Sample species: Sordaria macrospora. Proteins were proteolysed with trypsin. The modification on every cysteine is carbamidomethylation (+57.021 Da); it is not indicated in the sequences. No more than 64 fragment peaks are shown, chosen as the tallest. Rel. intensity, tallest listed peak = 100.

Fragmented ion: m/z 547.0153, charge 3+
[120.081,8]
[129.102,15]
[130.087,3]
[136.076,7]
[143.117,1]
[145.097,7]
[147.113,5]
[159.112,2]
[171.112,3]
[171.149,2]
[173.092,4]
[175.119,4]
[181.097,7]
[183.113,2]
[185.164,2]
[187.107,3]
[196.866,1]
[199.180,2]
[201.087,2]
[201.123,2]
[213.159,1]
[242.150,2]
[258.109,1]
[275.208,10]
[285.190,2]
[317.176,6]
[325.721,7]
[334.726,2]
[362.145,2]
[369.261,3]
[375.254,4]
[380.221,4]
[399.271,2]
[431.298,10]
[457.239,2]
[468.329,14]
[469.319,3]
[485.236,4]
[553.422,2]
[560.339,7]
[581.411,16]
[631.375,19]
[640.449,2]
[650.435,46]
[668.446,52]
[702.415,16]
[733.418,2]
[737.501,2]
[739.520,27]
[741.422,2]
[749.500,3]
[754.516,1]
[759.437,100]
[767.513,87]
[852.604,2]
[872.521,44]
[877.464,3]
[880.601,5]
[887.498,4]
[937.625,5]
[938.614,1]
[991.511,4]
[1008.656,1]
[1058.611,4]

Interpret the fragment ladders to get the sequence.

The precursor m/z of 547.0153 at charge 3+ translates to a neutral mass of 1638.024 Da.

Beginning at water plus a proton (19.018), read the y ions from the C-terminus:
y1 147.113: +128.095 = K
y2 275.208: +128.095 = K
y(n) 431.298: +156.090 = a gap (could be R, or G + V, in either order)
y(n) 560.339: +129.041 = E
y(n) 631.375: +71.036 = A
y(n) 702.415: +71.040 = A
y(n) 759.437: +57.022 = G
y(n) 872.521: +113.084 = L/I
From the last y ion up to MH+: 766.51 = an unassigned stretch

b series, N-terminal residue first, counted from a proton (1.007):
b(n) 369.261: +368.254 = an unassigned stretch
b(n) 468.329: +99.068 = V
b(n) 581.411: +113.082 = L/I
b(n) 668.446: +87.035 = S
b(n) 767.513: +99.067 = V
b(n) 880.601: +113.088 = L/I
b(n) 937.625: +57.024 = G
b(n) 1008.656: +71.031 = A

Reading, N- to C-terminus: {368.254}VLSVLGAAE{156.090}KK (unresolved stretches are given as masses). Any L could be I.

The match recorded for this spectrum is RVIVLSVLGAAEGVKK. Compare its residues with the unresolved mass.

368.254 Da is RVI, whose residues add up to 368.254.
156.090 Da is GV, whose residues add up to 156.090.
Its calculated mass is 1638.019 Da, and the precursor gives 1638.024.

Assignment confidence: 99%
Annotated peaks:
147.11  y1
275.21  y2
431.30  y4
560.34  y5
631.38  y6
702.42  y7
759.44  y8
380.22  y8++
872.52  y9
369.26  b3
468.33  b4
581.41  b5
668.45  b6
334.73  b6++
767.51  b7
880.60  b8
937.63  b9
1008.66  b10
129.10  y1-H2O
130.09  y1-NH3
741.42  y8-H2O
650.44  b6-H2O
325.72  b6-H2O++
749.50  b7-H2O
375.25  b7-H2O++
553.42  a5
640.45  a6
739.52  a7
852.60  a8
143.12  int(LG-CO)
159.11  int(SV-CO)
171.11  int(LG)
173.09  int(AE-CO)
183.11  int(LS-H2O)
185.16  int(VI-CO)
187.11  int(SV)
201.09  int(AE)
201.12  int(LS)
213.16  int(VI)
242.15  int(LGA)
258.11  int(AEG)
285.19  int(GVK)